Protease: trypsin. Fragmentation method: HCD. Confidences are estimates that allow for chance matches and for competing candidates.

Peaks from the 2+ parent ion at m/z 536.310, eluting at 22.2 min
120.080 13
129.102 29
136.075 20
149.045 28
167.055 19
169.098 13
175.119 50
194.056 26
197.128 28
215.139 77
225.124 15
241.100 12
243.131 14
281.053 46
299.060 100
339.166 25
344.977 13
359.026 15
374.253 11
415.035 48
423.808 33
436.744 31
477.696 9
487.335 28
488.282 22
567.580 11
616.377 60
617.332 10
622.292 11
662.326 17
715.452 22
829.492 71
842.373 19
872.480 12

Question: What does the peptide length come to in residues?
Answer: Peptide length = 9 residues.

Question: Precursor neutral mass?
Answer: 1070.605 Da, obtained as 2 × (m/z − 1.00728).

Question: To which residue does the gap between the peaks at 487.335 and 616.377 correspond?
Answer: Gap of 129.042 observed, consistent with residue mass 129.043 for glutamate (E).

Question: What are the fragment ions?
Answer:
  175.119 y1 +R
  374.253 y3 +AK
  487.335 y4 +I
  616.377 y5 +E
  715.452 y6 +V
  829.492 y7 +N
  243.131 b2 +EI
  225.124 b2-H2O
  339.166 b3-H2O
  215.139 a2

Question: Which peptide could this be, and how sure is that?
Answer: EINVEIAKR
Conf.: very strong
Other contenders: none found

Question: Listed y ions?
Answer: y1, y3, y4, y5, y6 and y7.

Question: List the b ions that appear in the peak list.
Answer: b2.

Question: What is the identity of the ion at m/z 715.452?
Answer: Ion: y6. m/z: 715.452. Corresponds to the last 6 residues (VEIAKR), charge 1+.

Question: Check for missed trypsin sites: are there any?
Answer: 1 left uncut: after K8.